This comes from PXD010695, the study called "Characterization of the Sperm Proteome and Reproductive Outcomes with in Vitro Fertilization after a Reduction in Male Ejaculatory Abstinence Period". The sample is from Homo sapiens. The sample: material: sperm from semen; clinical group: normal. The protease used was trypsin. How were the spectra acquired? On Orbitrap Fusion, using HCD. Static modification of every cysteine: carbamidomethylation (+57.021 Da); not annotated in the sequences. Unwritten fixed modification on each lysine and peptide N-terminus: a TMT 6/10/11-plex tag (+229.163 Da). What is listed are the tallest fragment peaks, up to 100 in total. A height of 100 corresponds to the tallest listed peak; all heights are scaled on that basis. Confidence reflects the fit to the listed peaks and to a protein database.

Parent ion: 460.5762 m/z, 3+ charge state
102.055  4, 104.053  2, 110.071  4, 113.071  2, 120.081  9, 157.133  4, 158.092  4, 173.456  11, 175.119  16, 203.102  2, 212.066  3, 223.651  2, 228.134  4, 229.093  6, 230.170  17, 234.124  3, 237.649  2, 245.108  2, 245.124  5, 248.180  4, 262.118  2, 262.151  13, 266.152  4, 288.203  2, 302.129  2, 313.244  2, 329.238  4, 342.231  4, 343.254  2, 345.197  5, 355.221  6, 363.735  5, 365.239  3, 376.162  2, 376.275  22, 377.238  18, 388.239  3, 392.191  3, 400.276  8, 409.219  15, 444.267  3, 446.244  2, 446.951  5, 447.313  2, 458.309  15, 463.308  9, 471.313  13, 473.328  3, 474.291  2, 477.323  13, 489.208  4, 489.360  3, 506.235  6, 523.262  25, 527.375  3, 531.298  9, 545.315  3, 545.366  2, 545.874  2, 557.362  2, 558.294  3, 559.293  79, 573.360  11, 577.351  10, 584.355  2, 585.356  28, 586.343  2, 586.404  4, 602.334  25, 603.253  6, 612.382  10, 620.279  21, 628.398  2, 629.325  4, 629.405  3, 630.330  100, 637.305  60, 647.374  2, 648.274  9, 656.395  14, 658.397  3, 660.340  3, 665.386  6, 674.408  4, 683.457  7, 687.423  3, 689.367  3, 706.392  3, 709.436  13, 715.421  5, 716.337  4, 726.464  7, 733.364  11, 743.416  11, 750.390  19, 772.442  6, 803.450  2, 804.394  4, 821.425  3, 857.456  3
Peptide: DDVALNNFSR (prob. 0.99)
Elemental formula: C56[13C]4H95N16[15N]O20 | Theoretical neutral mass: 1378.7044 Da | Precursor error: +1.7 ppm | Cleavages seen: 8 of 9 | Source protein: Ferritin, mitochondrial (FTMT, Q8N4E7) | Protein positions: 104-113 | Taxon: Homo sapiens
Peak assignments: 175.119 is y1; 262.151 is y2; 409.219 is y3; 523.262 is y4; 637.305 is y5; 750.390 is y6; 821.425 is y7; 345.197 is b1; 559.293 is b3; 630.330 is b4; 743.416 is b5; 857.456 is b6; 158.092 is y1-NH3; 245.124 is y2-NH3; 392.191 is y3-NH3; 506.235 is y4-NH3; 620.279 is y5-NH3; 733.364 is y6-NH3; 804.394 is y7-NH3; 531.298 is a3; 602.334 is a4; 715.421 is a5; 228.134 is internal-LN; 229.093 is internal-NN; 234.124 is internal-NF-CO; 262.118 is internal-NF; 376.162 is internal-NNF; 120.081 is F immonium; 230.170 is intact tag